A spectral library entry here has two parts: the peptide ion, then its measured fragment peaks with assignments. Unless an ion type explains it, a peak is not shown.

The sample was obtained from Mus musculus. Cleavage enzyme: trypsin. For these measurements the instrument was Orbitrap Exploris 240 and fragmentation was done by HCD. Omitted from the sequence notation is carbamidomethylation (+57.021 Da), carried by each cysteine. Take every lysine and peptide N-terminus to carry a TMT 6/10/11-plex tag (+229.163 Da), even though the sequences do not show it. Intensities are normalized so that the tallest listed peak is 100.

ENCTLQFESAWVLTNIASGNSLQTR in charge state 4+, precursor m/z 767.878
120.079/57 <immonium F>,159.089/53 <immonium W>,175.116/10 <y1>,216.095/13 <internal TN>,230.167/13 <tag ion>,258.155/12 <y2-18>,
276.162/9 <y2>,277.114/10 <internal FE>,329.177/9 <internal LTN>,345.150/11 <internal SAW>,404.219/10 <y3>,473.249/16 <b2>,
517.302/10 <y4>,604.331/13 <y5>,633.276/29 <b3>,706.327/19 <a4>,716.311/27 <b4-18>,718.371/11 <y6>,
734.321/84 <b4>,775.392/39 <y7>,819.410/11 <a5>,847.403/64 <b5>,862.422/76 <y8>,915.451/12 <y9-18>,
933.459/100 <y9>,975.460/65 <b6>,1046.540/19 <y10>,1160.580/16 <y11>,1261.628/21 <y12>,1374.713/18 <y13>,
1409.641/13 <b10>
Chance of being right: 0.99

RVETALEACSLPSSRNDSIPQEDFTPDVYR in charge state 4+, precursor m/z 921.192
175.116/39 <y1>,226.115/32 <internal PQ>,437.244/68 <y3>,450.272/27 <b6^2+>,470.181/26 <internal PQED>,514.792/100 <b7^2+>,
550.310/49 <b8^2+>,630.325/40 <b9^2+>,649.320/65 <y5>,657.284/28 <internal PSSRND>,664.834/25 <b10-18^2+>,673.839/40 <b10^2+>,
750.365/30 <y6>,786.453/20 <b5>,897.430/68 <y7>,1012.456/41 <y8>,1028.577/38 <b7>,1058.517/49 <b17^2+>,
1059.020/82 <b17^2+ isotope>,1093.528/36 <b18-17^2+>,1099.615/20 <b8>,1102.035/34 <b18^2+>,1102.536/59 <b18^2+ isotope>,1112.000/29 <y19^2+>,
1112.501/74 <y19^2+ isotope>,1141.495/43 <y9>,1366.604/46 <y11>,1367.606/47 <y11 isotope>
Chance of being right: 0.99

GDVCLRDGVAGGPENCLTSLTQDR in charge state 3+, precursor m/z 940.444
112.085/13 <immonium R-17>,175.116/100 <y1>,230.167/36 <tag ion>,402.213/53 <b2>,501.281/16 <b3>,519.243/23 <y4>,
523.260/37 <b7^2+>,543.257/18 <b8-17^2+>,661.308/38 <b4>,693.842/19 <b12^2+>,719.357/39 <y6>,774.393/18 <b5>,
806.888/22 <b14^2+>,807.389/35 <b14^2+ isotope>,820.404/40 <y7>,863.910/25 <b15^2+>,933.482/31 <y8>,934.773/27 <prec-17^3+>,
1085.504/24 <b8-17>,1093.513/22 <y9>,1184.575/23 <b9-17>,1207.552/23 <y10>
Chance of being right: 0.99

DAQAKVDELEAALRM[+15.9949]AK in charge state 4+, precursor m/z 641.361
230.166/32 <tag ion>,345.192/7 <b1>,376.270/24 <y1>,447.305/9 <y2>,530.343/11 <y3-64>,593.835/17 <b7^2+>,
625.359/100 <prec-64^4+>,625.609/68 <prec-64^4+ isotope>,658.359/14 <b8^2+>,714.900/8 <b9^2+>,779.417/16 <b10^2+>,814.931/10 <b11^2+>
Chance of being right: 0.99

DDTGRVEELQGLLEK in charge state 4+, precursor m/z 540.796
230.166/26 <tag ion>,244.154/7 <y2-18^2+>,376.270/65 <y1>,387.695/8 <b5^2+>,460.217/16 <b2>,487.299/13 <y2-18>,
501.748/13 <b7^2+>,505.310/100 <y2>,566.269/84 <b8^2+>,618.393/62 <y3>,622.810/34 <b9^2+>,686.837/56 <b10^2+>,
706.833/9 <b11-17^2+>,715.347/100 <b11^2+>,757.355/8 <b5-17>,771.890/7 <b12^2+>,788.495/7 <y5>,856.422/6 <b6-17>,
1131.531/4 <b8>
Chance of being right: 0.99